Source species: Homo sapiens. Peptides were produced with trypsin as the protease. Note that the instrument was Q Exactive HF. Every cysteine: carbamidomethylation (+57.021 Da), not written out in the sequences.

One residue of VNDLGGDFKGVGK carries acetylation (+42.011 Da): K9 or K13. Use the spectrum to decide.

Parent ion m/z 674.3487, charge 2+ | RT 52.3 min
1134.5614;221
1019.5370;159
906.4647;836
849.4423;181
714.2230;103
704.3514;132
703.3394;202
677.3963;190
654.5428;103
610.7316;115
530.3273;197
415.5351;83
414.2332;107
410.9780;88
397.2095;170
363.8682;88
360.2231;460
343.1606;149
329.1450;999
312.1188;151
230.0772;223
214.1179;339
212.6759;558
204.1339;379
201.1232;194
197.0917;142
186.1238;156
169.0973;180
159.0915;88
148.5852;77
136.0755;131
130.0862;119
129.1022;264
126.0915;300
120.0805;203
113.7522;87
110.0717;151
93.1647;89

site: K9 | peptide: VNDLGGDFK[Acetyl]GVGK. Localization to K9 is in line with y2 at 204.1339 and y4 at 360.2231; localization to K13 is not.

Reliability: near certain
Interpreted peaks: F immonium at 120.0805 | K(ac)-17 immonium at 126.0915 | y1-18 at 129.1022 | y1-17 at 130.0862 | a2 at 186.1238 | b2-17 at 197.0917 | y2 at 204.1339 | b2 at 214.1179 | ND internal at 230.0772 | b3-17 at 312.1188 | b3 at 329.1450 | NDL internal at 343.1606 | y4 at 360.2231 | y5 at 530.3273 | y6 at 677.3963 | y8 at 849.4423 | y9 at 906.4647